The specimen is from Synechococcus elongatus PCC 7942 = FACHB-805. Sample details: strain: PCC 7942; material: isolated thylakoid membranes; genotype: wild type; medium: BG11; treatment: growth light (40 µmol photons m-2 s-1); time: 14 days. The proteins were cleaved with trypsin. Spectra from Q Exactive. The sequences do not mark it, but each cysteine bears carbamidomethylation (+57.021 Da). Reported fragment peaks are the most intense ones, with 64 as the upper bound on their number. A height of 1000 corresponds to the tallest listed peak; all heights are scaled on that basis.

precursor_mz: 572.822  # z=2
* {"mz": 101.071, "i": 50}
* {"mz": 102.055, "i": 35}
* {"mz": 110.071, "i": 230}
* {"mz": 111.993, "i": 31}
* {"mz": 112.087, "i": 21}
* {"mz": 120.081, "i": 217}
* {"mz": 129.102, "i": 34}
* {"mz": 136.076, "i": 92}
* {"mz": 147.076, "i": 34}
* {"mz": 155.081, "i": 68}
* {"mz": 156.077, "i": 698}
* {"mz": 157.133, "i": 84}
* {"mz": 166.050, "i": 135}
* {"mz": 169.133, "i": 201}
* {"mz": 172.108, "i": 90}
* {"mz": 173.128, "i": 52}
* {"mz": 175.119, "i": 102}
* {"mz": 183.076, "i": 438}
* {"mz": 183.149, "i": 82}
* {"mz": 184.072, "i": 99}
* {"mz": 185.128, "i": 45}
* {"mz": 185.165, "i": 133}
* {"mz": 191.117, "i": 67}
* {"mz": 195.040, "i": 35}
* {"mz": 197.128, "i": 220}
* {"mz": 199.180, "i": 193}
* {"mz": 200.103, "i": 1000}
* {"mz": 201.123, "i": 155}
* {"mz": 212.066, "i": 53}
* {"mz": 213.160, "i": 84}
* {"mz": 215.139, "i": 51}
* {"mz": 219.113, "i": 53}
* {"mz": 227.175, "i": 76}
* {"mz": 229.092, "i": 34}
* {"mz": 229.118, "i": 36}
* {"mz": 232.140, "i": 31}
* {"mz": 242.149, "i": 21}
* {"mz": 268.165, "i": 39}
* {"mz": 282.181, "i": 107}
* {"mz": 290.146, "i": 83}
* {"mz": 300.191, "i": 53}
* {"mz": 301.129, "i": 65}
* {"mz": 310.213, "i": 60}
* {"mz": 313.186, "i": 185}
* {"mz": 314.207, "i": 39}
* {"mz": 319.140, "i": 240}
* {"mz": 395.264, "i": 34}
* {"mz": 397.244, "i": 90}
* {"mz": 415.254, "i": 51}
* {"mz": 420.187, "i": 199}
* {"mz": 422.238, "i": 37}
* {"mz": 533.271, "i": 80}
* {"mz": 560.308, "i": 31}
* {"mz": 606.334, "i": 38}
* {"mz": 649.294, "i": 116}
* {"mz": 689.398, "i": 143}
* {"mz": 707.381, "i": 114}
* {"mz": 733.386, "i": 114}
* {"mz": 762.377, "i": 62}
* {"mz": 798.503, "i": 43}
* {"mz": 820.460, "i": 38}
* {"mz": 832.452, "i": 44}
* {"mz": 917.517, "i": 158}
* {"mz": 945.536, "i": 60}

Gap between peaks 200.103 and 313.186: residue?
The difference is 113.083, which corresponds to leucine or isoleucine (L/I), residue mass 113.084.

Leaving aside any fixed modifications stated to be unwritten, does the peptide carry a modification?
Negative.

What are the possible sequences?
{"AQLVSLLTYH": 0.99}

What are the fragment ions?
| m/z | ion |
|---|---|
| 101.071 | Q immonium |
| 110.071 | H immonium |
| 136.076 | Y immonium |
| 156.077 | y1 |
| 172.108 | a2 |
| 173.128 | int. SL-CO |
| 183.076 | b2-NH3 |
| 185.165 | int. LV-CO |
| 197.128 | int. LT-H2O |
| 199.180 | int. LL-CO |
| 200.103 | b2 |
| 201.123 | int. SL |
| 213.160 | int. LV |
| 215.139 | int. LT |
| 227.175 | int. LL |
| 242.149 | int. QL |
| 282.181 | int. LVS-H2O |
| 300.191 | int. LVS |
| 301.129 | y2-H2O |
| 313.186 | b3 |
| 314.207 | int. SLL |
| 319.140 | y2 |
| 415.254 | int. SLLT |
| 420.187 | y3 |
| 533.271 | y4 |
| 733.386 | y6 |
| 832.452 | y7 |
| 945.536 | y8 |

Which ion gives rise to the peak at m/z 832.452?
The signal at m/z 832.452 is annotated y7: the last 7 residues (VSLLTYH), charge 1+.

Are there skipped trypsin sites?
The peptide contains none.